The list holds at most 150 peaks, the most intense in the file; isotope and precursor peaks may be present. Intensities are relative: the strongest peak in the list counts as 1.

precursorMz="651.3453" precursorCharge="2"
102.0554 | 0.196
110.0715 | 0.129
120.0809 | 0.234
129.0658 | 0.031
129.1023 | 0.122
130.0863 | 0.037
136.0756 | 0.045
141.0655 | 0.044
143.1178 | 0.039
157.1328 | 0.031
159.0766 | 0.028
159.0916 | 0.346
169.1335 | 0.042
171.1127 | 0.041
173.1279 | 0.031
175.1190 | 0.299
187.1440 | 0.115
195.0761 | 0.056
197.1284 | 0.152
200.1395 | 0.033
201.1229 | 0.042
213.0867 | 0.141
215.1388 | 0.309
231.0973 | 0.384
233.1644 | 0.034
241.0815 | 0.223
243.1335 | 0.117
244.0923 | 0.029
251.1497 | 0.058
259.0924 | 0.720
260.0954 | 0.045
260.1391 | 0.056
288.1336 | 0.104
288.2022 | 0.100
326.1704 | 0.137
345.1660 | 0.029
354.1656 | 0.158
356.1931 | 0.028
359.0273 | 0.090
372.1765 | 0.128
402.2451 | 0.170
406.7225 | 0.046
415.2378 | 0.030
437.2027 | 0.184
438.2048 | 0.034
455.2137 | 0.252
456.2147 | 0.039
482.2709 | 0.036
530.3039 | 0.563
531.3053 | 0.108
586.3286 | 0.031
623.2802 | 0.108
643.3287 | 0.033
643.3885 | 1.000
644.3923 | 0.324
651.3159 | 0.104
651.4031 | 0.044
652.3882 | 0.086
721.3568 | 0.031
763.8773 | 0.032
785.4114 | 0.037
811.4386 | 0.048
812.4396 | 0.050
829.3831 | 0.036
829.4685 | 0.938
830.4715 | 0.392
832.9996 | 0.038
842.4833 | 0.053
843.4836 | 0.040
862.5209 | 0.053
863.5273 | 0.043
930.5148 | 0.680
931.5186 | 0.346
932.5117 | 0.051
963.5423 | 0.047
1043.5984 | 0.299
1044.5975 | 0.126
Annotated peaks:
* 175.1190 = y1 +R
* 288.2022 = y2 +L
* 402.2451 = y3 +N
* 530.3039 = y4 +Q
* 643.3885 = y5 +L
* 829.4685 = y6 +W
* 415.2378 = y6 2+
* 930.5148 = y7 +T
* 1043.5984 = y8 +L
* 259.0924 = b2 +EE
* 372.1765 = b3 +L
* 812.4396 = y6-NH3
* 406.7225 = y6-NH3 2+
* 241.0815 = b2-H2O
* 354.1656 = b3-H2O
* 455.2137 = b4-H2O
* 102.0554 = a1
* 231.0973 = a2
* 187.1440 = internal-LT-CO
* 197.1284 = internal-LT-H2O
* 215.1388 = internal-LT
* 243.1335 = internal-EL
* 260.1391 = internal-TW-CO
* 288.1336 = internal-TW
* 356.1931 = internal-LQN
* 159.0916 = W immonium
* 260.0954 = b2 isotope
* 456.2147 = b4-H2O isotope
* 531.3053 = y4 isotope
* 644.3923 = y5 isotope
* 830.4715 = y6 isotope
* 931.5186 = y7 isotope
* 1044.5975 = y8 isotope
Likeliest peptide: EELTWLQNLR
Confidence in the match: confident, 99%
Chemical formula: C58H92N16O18; Error: -1.2 ppm; Matched intensity: 77%; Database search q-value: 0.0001; Protein's organism: Mus musculus; Order not fixed by the main ion series: none

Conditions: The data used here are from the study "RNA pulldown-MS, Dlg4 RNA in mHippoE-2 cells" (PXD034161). Taxonomy: Mus musculus. The sample: strain: mHippoE-2; material: hippocampal cell line lysate; extract: RNA pulldown, streptavidin-agarose, biotin elution. Digestion was done with trypsin. The instrument was Q Exactive HF.